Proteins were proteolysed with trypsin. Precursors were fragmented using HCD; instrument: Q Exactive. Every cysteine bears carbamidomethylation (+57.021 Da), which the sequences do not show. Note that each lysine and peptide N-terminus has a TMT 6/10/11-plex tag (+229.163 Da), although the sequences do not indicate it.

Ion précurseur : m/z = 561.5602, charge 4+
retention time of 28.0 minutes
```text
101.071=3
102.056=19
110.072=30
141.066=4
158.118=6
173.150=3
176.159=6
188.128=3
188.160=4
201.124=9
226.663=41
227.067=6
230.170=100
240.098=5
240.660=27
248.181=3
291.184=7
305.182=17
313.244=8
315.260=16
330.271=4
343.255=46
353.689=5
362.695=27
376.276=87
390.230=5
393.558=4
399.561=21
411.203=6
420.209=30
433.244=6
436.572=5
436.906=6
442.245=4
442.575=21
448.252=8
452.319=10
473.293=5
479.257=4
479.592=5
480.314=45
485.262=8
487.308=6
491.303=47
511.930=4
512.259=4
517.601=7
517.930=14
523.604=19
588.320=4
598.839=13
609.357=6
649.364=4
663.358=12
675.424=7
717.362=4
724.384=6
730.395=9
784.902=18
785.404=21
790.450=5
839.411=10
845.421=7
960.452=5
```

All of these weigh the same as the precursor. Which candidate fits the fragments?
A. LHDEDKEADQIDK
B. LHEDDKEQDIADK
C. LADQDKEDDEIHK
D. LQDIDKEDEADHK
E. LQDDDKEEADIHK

B: LHEDDKEQDIADK. Compare the matched b and y ions: 13 for A, 20 for B, 2 for C, 2 for D and 2 for E.

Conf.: 0.99
What each peak is: 376.28 is y1; 491.30 is y2; 675.42 is y4; 790.45 is y5; 343.26 is b1; 480.31 is b2; 240.66 is b2++; 609.36 is b3; 305.18 is b3++; 724.38 is b4; 362.70 is b4++; 839.41 is b5; 420.21 is b5++; 598.84 is b6++; 399.56 is b6+++; 663.36 is b7++; 442.58 is b7+++; 485.26 is b8+++; 784.90 is b9++; 523.60 is b9+++; 473.29 is y2-H2O; 353.69 is b4-H2O++; 411.20 is b5-H2O++; 315.26 is a1; 452.32 is a2; 487.31 is int. KE; 588.32 is int. DDK; 717.36 is int. EDDK; 730.40 is int. DKEQ; 101.07 is Imm-Q; 102.06 is Imm-E; 110.07 is Imm-H; 230.17 is tag ion; 785.40 is b9++ isotope